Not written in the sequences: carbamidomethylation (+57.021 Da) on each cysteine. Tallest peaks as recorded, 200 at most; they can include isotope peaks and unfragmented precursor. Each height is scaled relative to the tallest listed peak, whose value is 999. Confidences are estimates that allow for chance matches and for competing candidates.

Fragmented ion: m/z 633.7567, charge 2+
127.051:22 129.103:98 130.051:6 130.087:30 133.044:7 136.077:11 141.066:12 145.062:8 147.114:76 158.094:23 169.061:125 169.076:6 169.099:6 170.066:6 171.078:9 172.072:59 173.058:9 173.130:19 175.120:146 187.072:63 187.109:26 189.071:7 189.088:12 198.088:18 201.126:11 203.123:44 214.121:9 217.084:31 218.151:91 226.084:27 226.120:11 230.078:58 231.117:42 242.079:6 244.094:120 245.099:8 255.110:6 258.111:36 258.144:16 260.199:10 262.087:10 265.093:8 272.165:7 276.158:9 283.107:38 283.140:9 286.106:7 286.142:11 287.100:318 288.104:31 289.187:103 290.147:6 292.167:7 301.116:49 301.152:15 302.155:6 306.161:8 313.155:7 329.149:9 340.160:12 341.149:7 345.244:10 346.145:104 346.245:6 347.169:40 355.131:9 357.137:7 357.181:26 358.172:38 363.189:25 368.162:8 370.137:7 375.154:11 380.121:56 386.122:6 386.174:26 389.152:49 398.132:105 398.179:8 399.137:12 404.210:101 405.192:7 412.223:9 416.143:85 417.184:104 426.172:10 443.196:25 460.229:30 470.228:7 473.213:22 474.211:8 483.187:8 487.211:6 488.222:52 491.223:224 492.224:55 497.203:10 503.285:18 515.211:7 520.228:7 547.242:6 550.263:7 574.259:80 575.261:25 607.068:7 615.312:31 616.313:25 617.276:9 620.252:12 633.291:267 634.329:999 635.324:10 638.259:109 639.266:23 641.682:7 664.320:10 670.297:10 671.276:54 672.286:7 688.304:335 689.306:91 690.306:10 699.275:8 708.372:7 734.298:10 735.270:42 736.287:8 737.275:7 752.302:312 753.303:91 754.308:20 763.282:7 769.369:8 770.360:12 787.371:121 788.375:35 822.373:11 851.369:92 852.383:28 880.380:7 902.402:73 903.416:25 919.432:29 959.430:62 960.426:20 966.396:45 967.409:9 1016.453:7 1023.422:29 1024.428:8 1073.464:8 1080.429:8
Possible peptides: {"(ac)-SGGGDVNM(ox)SGGDR": 0.99}
Precursor mass error: +3.6 ppm
Neutral mass: 1265.499 Da
Fragment assignments:
- internal SG-H2O, 127.051
- b(1), 130.051
- internal SG, 145.062
- y(1)-NH3, 158.094
- b(2)-H2O, 169.061
- b(2)-H2O isotope, 170.066
- internal GGG, 172.072
- internal GD, 173.058
- y(1), 175.120
- b(2), 187.072
- internal VN, 214.121
- b(3)-H2O, 226.084
- internal GGD, 230.078
- b(3), 244.094
- b(3) isotope, 245.099
- internal NM(ox), 262.087
- b(4)-H2O, 283.107
- internal GGGD, 287.100
- internal GGGD isotope, 288.104
- y(2), 290.147
- b(4), 301.116
- internal DVN, 329.149
- y(3), 347.169
- b(5)-H2O, 398.132
- b(5)-H2O isotope, 399.137
- b(5), 416.143
- y(8)-H2O++, 417.184
- y(5)-H2O, 473.213
- y(5), 491.223
- y(5) isotope, 492.224
- b(6)-H2O, 497.203
- b(6), 515.211
- y(6)-CH4SO, 574.259
- y(6)-CH4SO isotope, 575.261
- y(6)-H2O, 620.252
- y(6), 638.259
- y(6) isotope, 639.266
- y(7)-CH4SO, 688.304
- y(7)-CH4SO isotope, 689.306
- y(7)-CH4SO 2nd isotope, 690.306
- y(7)-H2O, 734.298
- y(7)-NH3, 735.270
- y(7), 752.302
- y(7) isotope, 753.303
- y(7) 2nd isotope, 754.308
- y(8)-CH4SO, 787.371
- y(8)-CH4SO isotope, 788.375
- y(8), 851.369
- y(9)-CH4SO, 902.402
- y(9), 966.396
- y(10), 1023.422
- y(10) isotope, 1024.428
- y(12)-CH4SO, 1073.464

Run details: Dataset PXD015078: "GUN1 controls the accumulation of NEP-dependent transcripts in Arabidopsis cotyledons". Origin (species): Arabidopsis thaliana. Sample conditions: strain: Col-0; genotype: wild type; material: seedlings (cotyledons); treatment: lincomycin; time: 6 days after sowing; extract: soluble protein fraction. The peptides result from digestion with trypsin. Measurements were performed with Q Exactive as the instrument.